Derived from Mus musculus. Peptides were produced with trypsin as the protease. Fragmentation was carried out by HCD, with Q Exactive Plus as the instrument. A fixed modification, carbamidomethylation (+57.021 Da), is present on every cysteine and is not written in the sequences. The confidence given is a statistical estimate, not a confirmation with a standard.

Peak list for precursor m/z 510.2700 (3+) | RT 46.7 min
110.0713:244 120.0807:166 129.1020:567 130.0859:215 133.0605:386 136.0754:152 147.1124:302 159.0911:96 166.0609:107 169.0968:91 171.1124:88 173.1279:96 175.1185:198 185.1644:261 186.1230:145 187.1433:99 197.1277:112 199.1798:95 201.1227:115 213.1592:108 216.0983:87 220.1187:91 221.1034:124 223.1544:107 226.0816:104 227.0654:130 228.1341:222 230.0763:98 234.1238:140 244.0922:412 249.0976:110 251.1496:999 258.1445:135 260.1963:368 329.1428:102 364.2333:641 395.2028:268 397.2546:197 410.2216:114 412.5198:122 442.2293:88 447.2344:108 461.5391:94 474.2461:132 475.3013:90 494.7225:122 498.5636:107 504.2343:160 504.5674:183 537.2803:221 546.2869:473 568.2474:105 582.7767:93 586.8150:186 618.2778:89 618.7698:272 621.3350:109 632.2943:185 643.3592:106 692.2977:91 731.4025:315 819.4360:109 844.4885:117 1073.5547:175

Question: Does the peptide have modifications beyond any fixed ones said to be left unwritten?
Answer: No modifications to list.

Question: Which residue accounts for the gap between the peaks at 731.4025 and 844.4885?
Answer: The distance between the peaks is 113.0860, which fits the residue mass of leucine or isoleucine (L/I), 113.0841.

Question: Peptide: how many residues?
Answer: 14 residues in total.

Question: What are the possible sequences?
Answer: DQLVNDIGKPSSQK (99%)

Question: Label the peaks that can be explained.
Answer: 129.1020: y1-H2O, 130.0859: y1-NH3, 147.1124: y1, 216.0983: a2, 226.0816: b2-H2O, 227.0654: b2-NH3, 244.0922: b2, 258.1445: y2-NH3, 329.1428: int VND, 442.2293: int LVND, 537.2803: y10 2+, 546.2869: y5, 586.8150: y11 2+, 643.3592: y12 2+, 731.4025: y7, 844.4885: y8, 1073.5547: y10

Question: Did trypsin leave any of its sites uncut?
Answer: Missed sites: 0.

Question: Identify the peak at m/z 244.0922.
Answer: For m/z 244.0922, the assignment is b2: the first 2 residues (DQ), charge 1+.

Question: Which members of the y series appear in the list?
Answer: y1, y5, y7, y8, y10, y11 and y12.

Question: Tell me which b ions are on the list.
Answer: b2.